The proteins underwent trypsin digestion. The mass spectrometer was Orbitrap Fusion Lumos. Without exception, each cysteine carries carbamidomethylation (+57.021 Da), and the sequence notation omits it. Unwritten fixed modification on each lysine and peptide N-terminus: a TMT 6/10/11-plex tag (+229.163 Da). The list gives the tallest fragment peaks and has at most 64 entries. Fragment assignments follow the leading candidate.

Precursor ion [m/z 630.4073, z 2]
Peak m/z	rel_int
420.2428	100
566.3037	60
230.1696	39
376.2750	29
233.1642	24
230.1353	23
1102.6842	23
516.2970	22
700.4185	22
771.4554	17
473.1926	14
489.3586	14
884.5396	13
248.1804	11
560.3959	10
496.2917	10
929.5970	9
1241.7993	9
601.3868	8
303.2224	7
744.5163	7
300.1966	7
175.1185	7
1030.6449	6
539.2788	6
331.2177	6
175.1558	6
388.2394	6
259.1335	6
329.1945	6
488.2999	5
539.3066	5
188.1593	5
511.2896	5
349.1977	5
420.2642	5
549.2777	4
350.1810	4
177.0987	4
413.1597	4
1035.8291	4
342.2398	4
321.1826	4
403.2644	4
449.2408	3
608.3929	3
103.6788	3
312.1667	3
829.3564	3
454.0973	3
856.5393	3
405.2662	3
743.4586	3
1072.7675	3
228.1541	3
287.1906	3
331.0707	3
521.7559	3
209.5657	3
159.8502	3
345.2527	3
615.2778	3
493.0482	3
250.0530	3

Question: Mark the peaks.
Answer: 376.2750 -> y1, 489.3586 -> y2, 560.3959 -> y3, 744.5163 -> y5, 929.5970 -> y7, 331.2177 -> b1, 388.2394 -> b2, 516.2970 -> b3, 700.4185 -> b5, 771.4554 -> b6, 884.5396 -> b7, 303.2224 -> a1, 488.2999 -> a3, 743.4586 -> a6, 856.5393 -> a7, 230.1696 -> cleaved tag

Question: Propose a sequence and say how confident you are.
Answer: TGQLAAIK
Conf.: almost certain, 99%
Also possible: -